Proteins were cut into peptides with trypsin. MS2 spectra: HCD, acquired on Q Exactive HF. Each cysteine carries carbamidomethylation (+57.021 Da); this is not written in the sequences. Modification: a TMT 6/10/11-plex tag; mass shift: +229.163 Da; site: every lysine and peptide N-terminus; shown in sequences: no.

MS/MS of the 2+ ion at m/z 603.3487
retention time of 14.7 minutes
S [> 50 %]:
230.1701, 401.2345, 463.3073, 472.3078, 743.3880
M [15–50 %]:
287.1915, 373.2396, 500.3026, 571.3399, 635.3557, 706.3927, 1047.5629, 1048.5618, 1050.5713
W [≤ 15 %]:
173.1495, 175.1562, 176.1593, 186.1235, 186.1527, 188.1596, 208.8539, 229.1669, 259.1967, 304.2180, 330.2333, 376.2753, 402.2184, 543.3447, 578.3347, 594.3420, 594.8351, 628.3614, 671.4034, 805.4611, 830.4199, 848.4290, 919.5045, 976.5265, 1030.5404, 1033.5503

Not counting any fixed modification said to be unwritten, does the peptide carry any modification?
No modifications to list.

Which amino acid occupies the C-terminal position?
Lysine, written K.

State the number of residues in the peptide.
A total of 8 residues.

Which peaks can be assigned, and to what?
whole tag 230.1701
a1 259.1967
b1 287.1915
a2 373.2396
y1 376.2753
b2 401.2345
y2 463.3073
a3 472.3078
b3 500.3026
a4 543.3447
b4 571.3399
y3 578.3347
prec-H2O^2 594.3420
prec-NH3^2 594.8351
b5 628.3614
y4 635.3557
y5 706.3927
b6 743.3880
y6 805.4611
b7 830.4199
y7 919.5045

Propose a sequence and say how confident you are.
GNVAGDSK
Confidence in the match: confident, 99%
Close rivals: none close

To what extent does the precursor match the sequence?
The calculated value is m/z 603.3481, and the resulting error is +0.9 ppm.

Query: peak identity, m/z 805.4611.
m/z 805.4611 is due to y6, that is, the last 6 residues (VAGDSK), charge 1+.

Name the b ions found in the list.
b1, b2, b3, b4, b5, b6 and b7.

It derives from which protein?
Elongation factor 1-alpha 1 (EEF1A1, P68104), residues 323 to 330; it is shared, with other genes numbering 1.